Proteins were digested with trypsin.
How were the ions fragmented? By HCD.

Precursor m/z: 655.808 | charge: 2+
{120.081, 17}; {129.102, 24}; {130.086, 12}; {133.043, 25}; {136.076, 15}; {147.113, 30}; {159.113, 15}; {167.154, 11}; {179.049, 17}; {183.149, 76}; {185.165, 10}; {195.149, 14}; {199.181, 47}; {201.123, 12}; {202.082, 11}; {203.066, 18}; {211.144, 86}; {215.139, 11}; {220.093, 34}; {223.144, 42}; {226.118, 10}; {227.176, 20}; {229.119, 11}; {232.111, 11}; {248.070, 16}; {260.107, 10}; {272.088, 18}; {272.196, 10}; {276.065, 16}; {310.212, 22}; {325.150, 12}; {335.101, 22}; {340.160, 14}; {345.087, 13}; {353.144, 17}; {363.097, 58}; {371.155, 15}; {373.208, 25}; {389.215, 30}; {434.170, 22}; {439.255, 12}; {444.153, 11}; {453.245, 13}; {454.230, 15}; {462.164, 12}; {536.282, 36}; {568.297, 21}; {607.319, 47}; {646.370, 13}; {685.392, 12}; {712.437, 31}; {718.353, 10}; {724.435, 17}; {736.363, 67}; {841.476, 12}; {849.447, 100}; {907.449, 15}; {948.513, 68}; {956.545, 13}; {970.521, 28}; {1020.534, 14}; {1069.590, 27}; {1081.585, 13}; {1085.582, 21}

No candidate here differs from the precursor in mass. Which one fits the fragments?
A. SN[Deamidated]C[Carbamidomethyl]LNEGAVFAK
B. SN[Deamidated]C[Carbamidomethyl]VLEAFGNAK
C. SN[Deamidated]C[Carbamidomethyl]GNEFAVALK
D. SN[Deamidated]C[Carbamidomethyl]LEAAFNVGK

Answer: B, SN[Deamidated]C[Carbamidomethyl]VLEAFGNAK.

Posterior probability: 0.99
Peak assignments:
147.113,y1
389.215,y4
536.282,y5
607.319,y6
736.363,y7
849.447,y8
948.513,y9
203.066,b2
363.097,b3
462.164,b4
129.102,y1-H2O
130.086,y1-NH3
201.123,y2-NH3
718.353,y7-H2O
345.087,b3-H2O
444.153,b4-H2O
335.101,a3
434.170,a4
120.081,imm F
133.043,imm C(cam)
Another precursor seems to contribute: LLEGTIVNVPEK (2+), giving b2 227.176, y3 373.208, y6 685.392, y9 956.545, y10 1085.582